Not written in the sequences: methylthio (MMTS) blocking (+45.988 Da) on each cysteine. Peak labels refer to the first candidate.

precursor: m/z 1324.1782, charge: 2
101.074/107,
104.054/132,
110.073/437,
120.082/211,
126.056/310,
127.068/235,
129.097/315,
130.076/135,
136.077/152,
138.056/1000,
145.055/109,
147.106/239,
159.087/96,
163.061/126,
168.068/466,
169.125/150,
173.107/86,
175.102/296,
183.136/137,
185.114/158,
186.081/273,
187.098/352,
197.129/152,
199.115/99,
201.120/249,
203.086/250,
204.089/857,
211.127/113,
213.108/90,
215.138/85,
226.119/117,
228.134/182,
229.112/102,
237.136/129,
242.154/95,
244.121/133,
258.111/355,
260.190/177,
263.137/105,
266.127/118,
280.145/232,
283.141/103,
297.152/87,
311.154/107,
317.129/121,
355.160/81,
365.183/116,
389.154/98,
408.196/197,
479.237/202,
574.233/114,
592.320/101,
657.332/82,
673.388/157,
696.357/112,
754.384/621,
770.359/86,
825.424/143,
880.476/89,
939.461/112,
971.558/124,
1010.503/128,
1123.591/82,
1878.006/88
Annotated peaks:
y5 657.332
y6 754.384
y7 825.424
y8 939.461
y9 1010.503
y10 1123.591
y18 1878.006
b3 258.111
b4 389.154
b6 574.233
b8 770.359
imm M 104.054
Hits: {"DAAMGQPVPISTLATALANAPPEQQR": "90%"}
Modified residues: none
Molecular formula: C113H187N33O38S
Monoisotopic mass: 2646.3435 Da
Share of listed intensity explained: 17%
Bond coverage: 10 of 25
Precursor neutral mass: 2646.342 Da
Stretches of unproven order: D1-A3, G5-Q6, P7-V8, P9-A16, P22-R26

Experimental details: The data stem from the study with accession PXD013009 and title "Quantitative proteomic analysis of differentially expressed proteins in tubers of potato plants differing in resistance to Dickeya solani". The biological material was derived from Solanum tuberosum. Conditions of this sample: material: tuber tissue. Proteins were subjected to digestion with trypsin. The mass spectrometer used for acquisition was Q Exactive.